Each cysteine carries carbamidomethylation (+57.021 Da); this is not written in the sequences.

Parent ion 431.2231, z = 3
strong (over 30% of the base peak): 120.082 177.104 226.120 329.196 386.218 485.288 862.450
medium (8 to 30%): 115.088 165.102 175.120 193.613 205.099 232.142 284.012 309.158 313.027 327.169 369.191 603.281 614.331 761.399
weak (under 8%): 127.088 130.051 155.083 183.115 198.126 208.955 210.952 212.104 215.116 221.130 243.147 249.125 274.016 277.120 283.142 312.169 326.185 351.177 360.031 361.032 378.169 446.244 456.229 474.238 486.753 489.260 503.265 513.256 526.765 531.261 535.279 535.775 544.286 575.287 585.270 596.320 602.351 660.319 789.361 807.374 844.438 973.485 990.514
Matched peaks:
120.082	Imm-F
127.088	int GP-CO
155.083	int GP
165.102	y3++
175.120	y1
177.104	a2
193.613	y4++
198.126	int PQ-CO
205.099	b2
212.104	int GPG
215.116	y2-NH3
221.130	int TF-CO
226.120	int PQ
232.142	y2
243.147	y5++
249.125	int TF
277.120	int FE
309.158	int PQT-H2O
312.169	y3-NH3
327.169	int PQT
329.196	y3
369.191	y4-NH3
378.169	int TFE
386.218	y4
474.238	int FPQT
485.288	y5
486.753	y9-H2O++
503.265	a5
531.261	b5
535.279	y10-H2O++
535.775	y10-NH3++
544.286	y10++
596.320	y6-H2O
603.281	int PQTFE
614.331	y6
660.319	b6-H2O
761.399	y7
789.361	b7-H2O
807.374	b7
844.438	y8-H2O
862.450	y8
973.485	y9-NH3
990.514	y9
Candidates:
- GFPQTFEVGPGR | near certain
PTMs: none
Elemental formula: C59H86N16O17
Calculated mass: 1290.6357 Da
Protein's organism: Homo sapiens
Measured neutral mass: 1290.647 Da
Order not fixed by the main ion series: G1-F2

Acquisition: The specimen is from Homo sapiens. Protein digestion was performed with trypsin. Fragmentation by HCD.